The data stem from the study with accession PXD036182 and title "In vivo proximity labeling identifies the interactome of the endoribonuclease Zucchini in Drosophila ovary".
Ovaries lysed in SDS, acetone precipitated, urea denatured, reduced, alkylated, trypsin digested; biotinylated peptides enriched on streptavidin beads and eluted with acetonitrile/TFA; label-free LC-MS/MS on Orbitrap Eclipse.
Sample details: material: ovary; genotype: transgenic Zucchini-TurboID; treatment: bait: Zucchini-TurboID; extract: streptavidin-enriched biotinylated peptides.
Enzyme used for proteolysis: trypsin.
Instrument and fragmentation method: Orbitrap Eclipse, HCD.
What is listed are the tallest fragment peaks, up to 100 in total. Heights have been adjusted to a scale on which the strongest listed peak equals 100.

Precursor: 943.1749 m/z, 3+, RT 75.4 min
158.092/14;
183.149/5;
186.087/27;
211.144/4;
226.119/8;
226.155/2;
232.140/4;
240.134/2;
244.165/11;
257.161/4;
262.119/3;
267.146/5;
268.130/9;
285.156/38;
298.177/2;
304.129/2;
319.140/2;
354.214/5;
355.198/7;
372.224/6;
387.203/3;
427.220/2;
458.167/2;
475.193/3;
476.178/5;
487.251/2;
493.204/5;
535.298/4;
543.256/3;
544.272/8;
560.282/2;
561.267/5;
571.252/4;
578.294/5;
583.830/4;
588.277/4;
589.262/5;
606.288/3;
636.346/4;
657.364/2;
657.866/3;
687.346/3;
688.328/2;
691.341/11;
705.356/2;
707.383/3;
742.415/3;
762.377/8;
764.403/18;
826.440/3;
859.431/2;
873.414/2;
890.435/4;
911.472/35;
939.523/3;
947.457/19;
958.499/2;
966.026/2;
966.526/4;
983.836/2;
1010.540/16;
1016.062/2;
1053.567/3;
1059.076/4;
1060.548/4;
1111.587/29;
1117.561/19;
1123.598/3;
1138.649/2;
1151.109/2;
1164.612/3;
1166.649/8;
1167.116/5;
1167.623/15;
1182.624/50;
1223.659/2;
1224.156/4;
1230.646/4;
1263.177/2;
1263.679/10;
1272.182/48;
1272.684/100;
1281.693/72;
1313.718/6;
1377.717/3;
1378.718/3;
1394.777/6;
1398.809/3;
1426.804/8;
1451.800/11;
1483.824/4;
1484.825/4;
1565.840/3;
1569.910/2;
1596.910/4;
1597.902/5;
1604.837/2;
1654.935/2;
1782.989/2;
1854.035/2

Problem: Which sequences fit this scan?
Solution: NAVPLSESVGRIGGIFIGIGQAFGDQPK
Probability: 0.99

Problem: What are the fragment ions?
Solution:
  158.092 a_2
  186.087 b_2
  226.155 y_2-H2O
  244.165 y_2
  257.161 a_3
  267.146 b_3-H2O
  268.130 b_3-NH3
  285.156 b_3
  298.177 internal PLS
  354.214 y_3-H2O
  355.198 y_3-NH3
  372.224 y_3
  427.220 internal PLSE
  487.251 y_4
  544.272 y_5
  691.341 y_6
  762.377 y_7
  873.414 y_8-NH3
  890.435 y_8
  947.457 y_9
  966.026 y_19 2+
  966.526 y_19 2+ iso1
  1059.076 y_21 2+
  1060.548 y_10
  1117.561 y_11
  1123.598 y_22 2+
  1167.116 y_23 2+
  1230.646 y_12
  1263.177 y_25-H2O 2+
  1263.679 b_13-NH3
  1272.182 y_25 2+
  1272.684 y_25 2+ iso1
  1377.717 y_13
  1378.718 y_13 iso1
  1604.837 y_16
Probable co-eluting peptide: SSFNGIVATVFGATGFVGR [z=2] - y_2 232.140, b_5 493.204, y_5 535.298, b_6 606.288, y_6 636.346, b_7 705.356, y_7 707.383, y_8 764.403, y_9 911.472, y_10 1010.540, y_11 1111.587, y_12 1182.624, y_13 1281.693, y_14 1394.777, y_15 1451.800, y_16 1565.840